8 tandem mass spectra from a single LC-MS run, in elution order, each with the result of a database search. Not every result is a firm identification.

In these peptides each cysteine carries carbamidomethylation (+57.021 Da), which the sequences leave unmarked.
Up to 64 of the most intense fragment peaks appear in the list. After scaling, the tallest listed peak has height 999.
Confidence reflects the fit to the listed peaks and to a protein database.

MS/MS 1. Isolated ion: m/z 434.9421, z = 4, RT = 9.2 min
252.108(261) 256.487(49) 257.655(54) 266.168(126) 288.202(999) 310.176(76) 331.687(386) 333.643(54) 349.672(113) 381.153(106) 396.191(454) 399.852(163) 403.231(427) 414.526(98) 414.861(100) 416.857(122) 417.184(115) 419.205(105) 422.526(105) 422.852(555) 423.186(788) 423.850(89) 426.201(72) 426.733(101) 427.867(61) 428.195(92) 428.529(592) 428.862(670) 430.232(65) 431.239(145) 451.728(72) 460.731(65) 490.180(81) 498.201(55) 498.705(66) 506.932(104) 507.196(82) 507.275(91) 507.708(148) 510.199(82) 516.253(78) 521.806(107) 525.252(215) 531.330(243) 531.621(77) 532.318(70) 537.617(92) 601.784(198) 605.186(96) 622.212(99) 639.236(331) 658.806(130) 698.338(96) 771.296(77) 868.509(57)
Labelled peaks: no ion series assigned
Ranking: none found

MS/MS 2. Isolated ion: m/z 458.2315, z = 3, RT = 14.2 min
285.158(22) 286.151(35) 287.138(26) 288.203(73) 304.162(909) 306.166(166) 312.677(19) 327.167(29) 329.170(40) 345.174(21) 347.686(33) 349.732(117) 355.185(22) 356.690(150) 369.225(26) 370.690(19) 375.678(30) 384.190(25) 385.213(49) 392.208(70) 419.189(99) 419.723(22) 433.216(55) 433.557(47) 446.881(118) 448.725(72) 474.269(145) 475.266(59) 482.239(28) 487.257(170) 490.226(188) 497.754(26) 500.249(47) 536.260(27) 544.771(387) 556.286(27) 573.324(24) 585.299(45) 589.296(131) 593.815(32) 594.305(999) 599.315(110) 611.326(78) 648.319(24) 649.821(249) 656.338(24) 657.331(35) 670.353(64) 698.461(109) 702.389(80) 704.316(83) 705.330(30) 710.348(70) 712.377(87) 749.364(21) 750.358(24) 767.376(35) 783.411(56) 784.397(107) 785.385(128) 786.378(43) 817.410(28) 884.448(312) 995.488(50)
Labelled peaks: no ion series assigned
Ranking: unknown
A peptide near this m/z would explain some peaks: GQVNRIDVADER (3+, m/z 457.90): b3+ (285.158), y2+ (304.162), y3+ (419.189), y4+ (490.226), y5+ (589.296), y6+ (704.316), b7+ (783.411), y7+ (817.410)

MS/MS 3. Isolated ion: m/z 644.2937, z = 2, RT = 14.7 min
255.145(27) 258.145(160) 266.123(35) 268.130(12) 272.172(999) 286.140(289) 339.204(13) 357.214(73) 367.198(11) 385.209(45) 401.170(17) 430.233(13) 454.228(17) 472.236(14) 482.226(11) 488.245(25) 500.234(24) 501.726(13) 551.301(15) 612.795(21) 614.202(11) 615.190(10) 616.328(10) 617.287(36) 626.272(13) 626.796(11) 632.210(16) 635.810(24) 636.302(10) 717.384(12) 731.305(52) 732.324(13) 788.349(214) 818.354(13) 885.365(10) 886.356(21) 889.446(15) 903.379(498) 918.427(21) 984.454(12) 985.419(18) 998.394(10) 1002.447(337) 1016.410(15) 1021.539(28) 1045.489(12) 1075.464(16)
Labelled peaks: no ion series assigned
Ranking: no confident match

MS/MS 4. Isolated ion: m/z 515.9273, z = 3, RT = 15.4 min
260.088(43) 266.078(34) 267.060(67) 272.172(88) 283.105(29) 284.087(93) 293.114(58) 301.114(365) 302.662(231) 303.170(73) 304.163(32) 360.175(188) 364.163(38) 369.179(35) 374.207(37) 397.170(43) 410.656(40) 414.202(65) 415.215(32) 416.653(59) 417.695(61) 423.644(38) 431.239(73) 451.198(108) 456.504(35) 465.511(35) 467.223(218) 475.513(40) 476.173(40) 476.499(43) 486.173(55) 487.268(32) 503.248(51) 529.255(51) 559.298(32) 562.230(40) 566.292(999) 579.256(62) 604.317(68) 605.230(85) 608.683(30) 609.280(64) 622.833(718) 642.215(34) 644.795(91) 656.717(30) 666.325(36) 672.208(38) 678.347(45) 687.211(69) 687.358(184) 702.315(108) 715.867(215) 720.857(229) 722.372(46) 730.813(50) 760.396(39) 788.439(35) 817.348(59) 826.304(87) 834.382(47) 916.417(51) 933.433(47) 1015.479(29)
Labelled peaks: no ion series assigned
Ranking: no reliable match

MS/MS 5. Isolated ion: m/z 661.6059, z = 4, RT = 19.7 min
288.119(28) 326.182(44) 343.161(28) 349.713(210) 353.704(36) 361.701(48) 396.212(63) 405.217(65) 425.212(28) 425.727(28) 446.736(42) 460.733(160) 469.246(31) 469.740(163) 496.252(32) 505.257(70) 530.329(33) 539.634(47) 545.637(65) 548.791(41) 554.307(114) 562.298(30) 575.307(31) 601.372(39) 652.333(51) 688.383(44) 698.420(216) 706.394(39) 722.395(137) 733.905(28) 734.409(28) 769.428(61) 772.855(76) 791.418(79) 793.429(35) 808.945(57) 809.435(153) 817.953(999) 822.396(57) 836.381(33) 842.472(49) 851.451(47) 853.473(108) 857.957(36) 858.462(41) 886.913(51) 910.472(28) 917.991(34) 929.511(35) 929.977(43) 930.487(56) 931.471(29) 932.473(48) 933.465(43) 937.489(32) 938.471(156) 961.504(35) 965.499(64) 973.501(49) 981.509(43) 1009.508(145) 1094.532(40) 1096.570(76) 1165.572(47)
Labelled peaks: no ion series assigned
Ranking: not identified
A peptide near this m/z would explain some peaks: SAAENYLVEEAK (2+, m/z 662.33): y5+ (575.307), y6+ (688.383), y7+ (851.451), y8+ (965.499), y9+ (1094.532), y10+ (1165.572)

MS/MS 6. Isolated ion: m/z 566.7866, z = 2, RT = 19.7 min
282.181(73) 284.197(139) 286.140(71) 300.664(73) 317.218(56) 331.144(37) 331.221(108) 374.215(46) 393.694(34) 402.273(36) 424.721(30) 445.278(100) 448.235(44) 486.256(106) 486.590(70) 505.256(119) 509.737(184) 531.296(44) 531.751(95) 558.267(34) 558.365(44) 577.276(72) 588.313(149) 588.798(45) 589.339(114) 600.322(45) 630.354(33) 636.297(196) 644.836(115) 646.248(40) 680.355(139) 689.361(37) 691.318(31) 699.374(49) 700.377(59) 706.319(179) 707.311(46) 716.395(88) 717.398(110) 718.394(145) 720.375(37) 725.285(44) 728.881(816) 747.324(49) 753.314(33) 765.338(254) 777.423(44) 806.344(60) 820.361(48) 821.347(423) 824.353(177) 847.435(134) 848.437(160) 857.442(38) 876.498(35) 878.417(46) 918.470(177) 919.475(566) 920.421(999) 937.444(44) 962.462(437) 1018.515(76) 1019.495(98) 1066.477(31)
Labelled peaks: y9+ (962.462), y7+ (718.394), y8+ (847.435), y5+ (445.278), b3+ (286.140), y3+ (317.218), y6+ (558.365), precursor-NH3++ (558.267)
Ranking: {"AVDECLGALGK": 0.90}
Modifications: only the fixed ones
Chemical formula: C47H81N13O17S
From protein: 2,3-bisphosphoglycerate-independent phosphoglycerate mutase (gpmI, Q1DCX8)
Organism: Myxococcus xanthus
Probably mixed in: LVAMQGEAALK (2+, m/z 565.81): b3+ (284.197), y4+ (402.273), b6+ (600.322), y7+ (716.395), y9+ (918.470)

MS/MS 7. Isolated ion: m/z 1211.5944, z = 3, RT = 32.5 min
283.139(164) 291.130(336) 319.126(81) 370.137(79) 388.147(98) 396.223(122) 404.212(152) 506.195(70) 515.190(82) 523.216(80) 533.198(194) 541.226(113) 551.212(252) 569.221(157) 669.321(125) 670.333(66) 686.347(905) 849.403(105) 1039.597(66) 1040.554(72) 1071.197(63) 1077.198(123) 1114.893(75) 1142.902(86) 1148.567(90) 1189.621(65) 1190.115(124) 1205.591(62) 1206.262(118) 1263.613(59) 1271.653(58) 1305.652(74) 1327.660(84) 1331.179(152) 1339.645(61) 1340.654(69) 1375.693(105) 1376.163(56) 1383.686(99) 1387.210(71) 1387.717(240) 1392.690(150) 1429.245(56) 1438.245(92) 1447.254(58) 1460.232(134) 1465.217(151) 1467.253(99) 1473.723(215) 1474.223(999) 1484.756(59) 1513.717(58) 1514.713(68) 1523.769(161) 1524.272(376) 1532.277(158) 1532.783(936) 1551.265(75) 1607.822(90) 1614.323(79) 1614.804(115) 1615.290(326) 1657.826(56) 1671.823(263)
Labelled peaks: no ion series assigned
Ranking: none found

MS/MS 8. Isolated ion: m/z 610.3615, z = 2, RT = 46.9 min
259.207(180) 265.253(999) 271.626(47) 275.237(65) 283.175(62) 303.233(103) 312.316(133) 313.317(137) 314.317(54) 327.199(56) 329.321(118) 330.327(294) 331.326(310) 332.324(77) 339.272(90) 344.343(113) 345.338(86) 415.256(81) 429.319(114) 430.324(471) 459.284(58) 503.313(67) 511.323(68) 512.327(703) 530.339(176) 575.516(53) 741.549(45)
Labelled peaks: no ion series assigned
Ranking: no peptide assigned

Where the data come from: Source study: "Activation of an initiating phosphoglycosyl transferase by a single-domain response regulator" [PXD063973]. Derived from Myxococcus xanthus DK 1622. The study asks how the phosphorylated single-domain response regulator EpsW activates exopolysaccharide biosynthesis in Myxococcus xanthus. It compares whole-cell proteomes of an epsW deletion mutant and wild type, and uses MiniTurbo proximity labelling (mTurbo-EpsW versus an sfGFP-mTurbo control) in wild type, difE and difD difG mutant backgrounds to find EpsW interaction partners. Sample details: strain: DK1622 background; material: cells. Enzymatic digestion was performed using trypsin. How were the spectra acquired? On Orbitrap Exploris 480, using HCD.